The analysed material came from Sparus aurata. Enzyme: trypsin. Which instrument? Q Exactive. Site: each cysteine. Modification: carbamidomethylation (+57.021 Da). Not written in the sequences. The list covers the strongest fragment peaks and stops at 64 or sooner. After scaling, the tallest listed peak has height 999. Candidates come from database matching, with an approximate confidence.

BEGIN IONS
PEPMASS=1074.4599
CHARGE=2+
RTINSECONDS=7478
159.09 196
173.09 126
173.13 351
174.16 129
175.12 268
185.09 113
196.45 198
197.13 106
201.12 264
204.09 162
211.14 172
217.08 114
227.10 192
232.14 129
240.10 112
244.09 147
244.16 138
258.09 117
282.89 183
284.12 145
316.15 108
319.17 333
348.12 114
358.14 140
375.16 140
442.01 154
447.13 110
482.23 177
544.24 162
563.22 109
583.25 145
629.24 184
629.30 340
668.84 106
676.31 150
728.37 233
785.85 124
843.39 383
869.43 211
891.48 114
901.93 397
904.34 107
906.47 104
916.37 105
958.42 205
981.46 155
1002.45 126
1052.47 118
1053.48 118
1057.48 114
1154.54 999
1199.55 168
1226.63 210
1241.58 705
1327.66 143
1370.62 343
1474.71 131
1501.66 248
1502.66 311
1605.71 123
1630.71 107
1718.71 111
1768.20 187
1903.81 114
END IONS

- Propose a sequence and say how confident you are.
  SIDDSEMESPVDDVFYSGR
Confidence: 99%

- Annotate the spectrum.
  y10+ 1154.54; y11+ 1241.58; y7+ 843.39; a2+ 173.13; y12+ 1370.62; y5+ 629.30; y3+ 319.17; y13+ M+1 1502.66; y1+ 175.12; b2+ 201.12; y13+ 1501.66; y6+ 728.37; y8+ 958.42; b6-H2O+ 629.24; y4+ 482.23; y2+ 232.14; internal SE 217.08; internal SEM 348.12; y9+ 1057.48; internal SP 185.09; internal DDSE 447.13; b3+ 316.15; y14+ 1630.71; internal PV 197.13

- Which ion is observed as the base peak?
  The ion observed at m/z 1154.54 is y10+. It represents the last 10 residues (PVDDVFYSGR), charge 1+.

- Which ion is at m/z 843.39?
  The peak at m/z 843.39 is the ion y7+, which here means the last 7 residues (DVFYSGR), charge 1+.